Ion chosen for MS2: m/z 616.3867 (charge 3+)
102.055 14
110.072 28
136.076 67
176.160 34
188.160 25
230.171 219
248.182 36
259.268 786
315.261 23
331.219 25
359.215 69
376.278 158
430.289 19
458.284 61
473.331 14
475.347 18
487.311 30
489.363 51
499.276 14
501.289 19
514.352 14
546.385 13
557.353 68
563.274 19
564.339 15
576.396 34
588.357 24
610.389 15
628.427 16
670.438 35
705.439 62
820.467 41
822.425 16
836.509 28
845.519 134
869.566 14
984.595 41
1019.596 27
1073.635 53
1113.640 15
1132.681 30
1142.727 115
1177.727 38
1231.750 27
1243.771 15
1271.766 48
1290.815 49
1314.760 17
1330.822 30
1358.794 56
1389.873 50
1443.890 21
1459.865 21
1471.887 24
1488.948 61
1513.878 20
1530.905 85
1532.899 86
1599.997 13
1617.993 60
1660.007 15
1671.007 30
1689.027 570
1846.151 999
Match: (tmt)-EVVIK(tmt)DESIK(tmt)
Estimated confidence: confident, 99%
Mods: a TMT 6/10/11-plex tag on the N-terminus, a TMT 6/10/11-plex tag on K5 and a TMT 6/10/11-plex tag on K10
Precursor mass error: -0.1 ppm
Share of listed intensity explained: 28%
Cleavages seen: 9 of 9
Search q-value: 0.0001
From protein: Pyruvate carboxylase (pyc, Q9KWU4)
Taxon: Bacillus subtilis
Precursor neutral mass: 1846.138 Da
Order not fixed by the main ion series: none
Peak identities: 102.055 immonium E; 230.171 whole tag; 331.219 a1; 359.215 b1; 376.278 y1; 430.289 a2; 458.284 b2; 489.363 y2; 514.352 b5^2; 557.353 b3; 576.396 y3; 610.389 prec-H2O^3; 670.438 b4; 705.439 y4; 820.467 y5; 1142.727 b6; 1177.727 y6; 1243.771 a7; 1271.766 b7; 1290.815 y7; 1358.794 b8; 1389.873 y8; 1443.890 a9; 1471.887 b9; 1488.948 y9

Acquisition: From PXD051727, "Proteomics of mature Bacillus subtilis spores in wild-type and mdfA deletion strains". The biological material was derived from Bacillus subtilis PY79. Recorded for this sample: strain: PY79; material: mature spores; extract: high pH reversed-phase peptide fraction; fraction: 3. The digest was prepared with trypsin. The peptides were measured on Orbitrap Fusion.